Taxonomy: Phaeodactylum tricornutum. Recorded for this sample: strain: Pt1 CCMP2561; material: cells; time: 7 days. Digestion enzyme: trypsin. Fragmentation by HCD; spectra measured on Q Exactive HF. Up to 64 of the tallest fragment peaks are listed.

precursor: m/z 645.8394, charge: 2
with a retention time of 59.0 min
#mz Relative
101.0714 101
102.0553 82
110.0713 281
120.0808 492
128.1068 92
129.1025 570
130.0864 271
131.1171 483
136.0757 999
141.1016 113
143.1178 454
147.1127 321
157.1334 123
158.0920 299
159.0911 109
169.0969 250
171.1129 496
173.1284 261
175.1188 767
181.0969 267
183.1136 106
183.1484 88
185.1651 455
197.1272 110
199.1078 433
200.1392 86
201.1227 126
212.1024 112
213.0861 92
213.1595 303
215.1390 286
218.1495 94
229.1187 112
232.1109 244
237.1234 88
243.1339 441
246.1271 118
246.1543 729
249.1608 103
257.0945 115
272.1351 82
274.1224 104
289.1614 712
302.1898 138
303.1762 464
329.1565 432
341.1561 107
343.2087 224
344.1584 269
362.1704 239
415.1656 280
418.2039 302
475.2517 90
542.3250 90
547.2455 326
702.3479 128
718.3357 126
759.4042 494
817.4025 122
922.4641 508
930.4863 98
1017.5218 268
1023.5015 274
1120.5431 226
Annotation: 175.1188 (y1), 303.1762 (y3), 418.2039 (y4), 547.2455 (y5), 759.4042 (y7), 922.4641 (y8), 1023.5015 (y9), 1120.5431 (y10), 171.1129 (b2), 158.0920 (y1-NH3), 143.1178 (a2), 344.1584 (internal-PTY-H2O), 362.1704 (internal-PTY), 475.2517 (internal-IPTY), 102.0553 (Imm-E), 136.0757 (Imm-Y)
Best hit: GIPTYLVEDAGR (secure, 99%)
Error: +2.1 ppm; Backbone bonds with an ion: 8 of 11; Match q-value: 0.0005; Source protein: peptidyl-tRNA hydrolase (PTTT1_LOCUS9874, A0A8J9X121); Organism: Phaeodactylum tricornutum; Neutral mass: 1289.664 Da; Stretches of unproven order: G1-I2, L6-V7, A10-G11